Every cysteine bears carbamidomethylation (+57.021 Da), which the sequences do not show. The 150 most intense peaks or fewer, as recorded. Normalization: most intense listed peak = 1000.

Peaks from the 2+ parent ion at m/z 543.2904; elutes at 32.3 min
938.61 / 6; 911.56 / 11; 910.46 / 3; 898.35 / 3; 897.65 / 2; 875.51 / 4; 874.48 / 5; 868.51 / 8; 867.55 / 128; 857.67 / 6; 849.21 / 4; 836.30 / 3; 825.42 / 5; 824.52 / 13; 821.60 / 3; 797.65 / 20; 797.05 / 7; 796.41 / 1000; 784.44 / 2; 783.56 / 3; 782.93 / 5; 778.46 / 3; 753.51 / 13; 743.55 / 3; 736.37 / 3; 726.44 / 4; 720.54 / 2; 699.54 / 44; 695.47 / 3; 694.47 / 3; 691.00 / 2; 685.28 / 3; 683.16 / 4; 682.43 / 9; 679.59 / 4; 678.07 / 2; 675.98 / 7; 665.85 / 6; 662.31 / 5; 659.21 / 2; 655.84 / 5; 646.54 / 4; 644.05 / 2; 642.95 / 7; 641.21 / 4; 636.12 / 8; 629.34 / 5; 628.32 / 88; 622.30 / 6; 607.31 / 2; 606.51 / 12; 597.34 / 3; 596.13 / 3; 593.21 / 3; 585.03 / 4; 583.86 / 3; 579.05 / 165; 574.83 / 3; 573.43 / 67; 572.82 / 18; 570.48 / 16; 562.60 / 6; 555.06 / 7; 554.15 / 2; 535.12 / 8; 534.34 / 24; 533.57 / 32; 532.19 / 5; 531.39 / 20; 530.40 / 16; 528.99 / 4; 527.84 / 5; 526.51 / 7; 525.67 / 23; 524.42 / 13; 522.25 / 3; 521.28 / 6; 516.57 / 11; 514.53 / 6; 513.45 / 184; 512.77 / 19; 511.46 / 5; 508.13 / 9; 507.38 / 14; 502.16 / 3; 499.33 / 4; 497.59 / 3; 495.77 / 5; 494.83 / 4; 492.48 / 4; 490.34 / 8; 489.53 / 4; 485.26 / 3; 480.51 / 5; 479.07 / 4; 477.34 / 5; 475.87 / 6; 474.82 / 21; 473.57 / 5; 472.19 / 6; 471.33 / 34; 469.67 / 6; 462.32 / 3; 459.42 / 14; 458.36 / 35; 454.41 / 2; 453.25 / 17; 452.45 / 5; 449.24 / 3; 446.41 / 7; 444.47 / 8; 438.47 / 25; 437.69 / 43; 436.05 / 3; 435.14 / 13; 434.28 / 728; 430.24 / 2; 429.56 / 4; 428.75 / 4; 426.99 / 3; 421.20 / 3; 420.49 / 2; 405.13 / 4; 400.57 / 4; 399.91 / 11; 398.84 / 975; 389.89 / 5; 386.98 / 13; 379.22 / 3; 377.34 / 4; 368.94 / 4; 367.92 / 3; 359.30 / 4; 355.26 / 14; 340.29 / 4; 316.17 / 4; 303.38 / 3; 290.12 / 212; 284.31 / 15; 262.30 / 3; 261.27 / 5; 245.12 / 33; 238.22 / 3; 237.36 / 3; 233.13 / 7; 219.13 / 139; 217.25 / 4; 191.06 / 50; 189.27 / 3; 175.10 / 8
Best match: FAAPADPLQR
Probability: 99%
Competing matches: n/a
Bonds covered: 5 of 9; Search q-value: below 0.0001; Source protein: Carboxylic ester hydrolase (BN1708_010255, A0A0G4KPQ8); Residues: 64-73; Taxon: Verticillium longisporum; Neutral mass: 1084.566 Da
Explained peaks: [(191.06, "a(2)"), (219.13, "b(2)"), (290.12, "b(3)"), (398.84, "y(7)(2+)"), (434.28, "y(8)(2+)"), (458.36, "b(5)"), (459.42, "b(5)+i"), (513.45, "y(4)"), (514.53, "y(4)+i"), (573.43, "b(6)"), (628.32, "y(5)"), (629.34, "y(5)+i"), (699.54, "y(6)"), (796.41, "y(7)"), (867.55, "y(8)"), (868.51, "y(8)+i")]

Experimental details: The origin of the sample is Verticillium longisporum. The protease used was trypsin. Recorded with CID fragmentation (instrument: LTQ Orbitrap Velos). Low-resolution MS/MS; allow 0.5 m/z on fragment masses.